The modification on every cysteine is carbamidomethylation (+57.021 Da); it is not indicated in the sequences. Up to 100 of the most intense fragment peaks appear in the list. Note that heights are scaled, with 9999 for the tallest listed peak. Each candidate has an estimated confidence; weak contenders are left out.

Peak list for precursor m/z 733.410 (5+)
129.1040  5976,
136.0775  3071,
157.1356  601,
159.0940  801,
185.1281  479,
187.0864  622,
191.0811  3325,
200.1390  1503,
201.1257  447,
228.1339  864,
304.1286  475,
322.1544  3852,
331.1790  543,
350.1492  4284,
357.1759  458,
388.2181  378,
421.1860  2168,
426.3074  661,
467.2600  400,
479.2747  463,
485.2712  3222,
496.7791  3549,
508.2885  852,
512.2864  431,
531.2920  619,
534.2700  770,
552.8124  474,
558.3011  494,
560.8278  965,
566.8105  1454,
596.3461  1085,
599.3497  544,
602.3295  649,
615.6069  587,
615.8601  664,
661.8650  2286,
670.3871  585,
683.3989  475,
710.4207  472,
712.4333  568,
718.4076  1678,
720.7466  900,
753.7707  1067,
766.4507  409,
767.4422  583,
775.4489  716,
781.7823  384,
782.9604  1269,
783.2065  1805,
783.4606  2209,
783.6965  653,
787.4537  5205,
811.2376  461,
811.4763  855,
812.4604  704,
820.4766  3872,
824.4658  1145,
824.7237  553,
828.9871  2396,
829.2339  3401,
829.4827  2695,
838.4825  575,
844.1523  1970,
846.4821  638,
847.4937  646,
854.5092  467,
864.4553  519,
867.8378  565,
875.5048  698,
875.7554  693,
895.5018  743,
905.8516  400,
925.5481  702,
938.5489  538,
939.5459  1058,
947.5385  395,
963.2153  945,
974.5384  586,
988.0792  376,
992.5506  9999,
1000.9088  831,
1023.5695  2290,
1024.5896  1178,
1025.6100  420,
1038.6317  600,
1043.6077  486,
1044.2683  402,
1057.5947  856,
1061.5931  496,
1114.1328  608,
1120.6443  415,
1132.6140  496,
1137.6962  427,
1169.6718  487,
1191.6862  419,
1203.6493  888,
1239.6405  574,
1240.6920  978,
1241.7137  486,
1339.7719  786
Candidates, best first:
1. YWAIKLATNAAVTVLRVDQIIMAKPAGGPKPPSGK picked at isotope +1 (fairly high)
Modified residues: none | Elemental formula: C168H277N45O44S | Theoretical neutral mass: 3661.0542 Da | Explained intensity: 59% | Bond coverage: 25 of 34 | Taxon: Homo sapiens
Peaks accounted for:
388.22 → y4
485.27 → y5
710.42 → y7
767.44 → y8
824.47 → y9
895.50 → y10
992.55 → y11
496.78 → y11++
1120.64 → y12
560.83 → y12++
1191.69 → y13
596.35 → y13++
661.87 → y14++
718.41 → y15++
479.27 → y15+++
720.75 → y21+++
753.77 → y22+++
787.45 → y23+++
820.48 → y24+++
844.15 → y25+++
867.84 → y26+++
905.85 → y27+++
963.22 → y29+++
1000.91 → y30+++
1043.61 → y31+++
350.15 → b2
421.19 → b3
534.27 → b4
775.45 → b6
846.48 → b7
947.54 → b8
531.29 → b9++
1132.61 → b10
566.81 → b10++
1203.65 → b11
602.33 → b11++
1057.59 → b19++
1114.13 → b20++
467.26 → y5-H2O
974.54 → y11-H2O
558.30 → b10-NH3++
322.15 → a2
185.13 → internal-AI
200.14 → internal-AK
331.18 → internal-MAK
357.18 → internal-DQI
426.31 → internal-AIKL
508.29 → internal-PAGGPK
136.08 → imm(Y)
159.09 → imm(W)

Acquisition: This sample is of Homo sapiens origin. Protein cleavage by trypsin. Ions fragmented via HCD.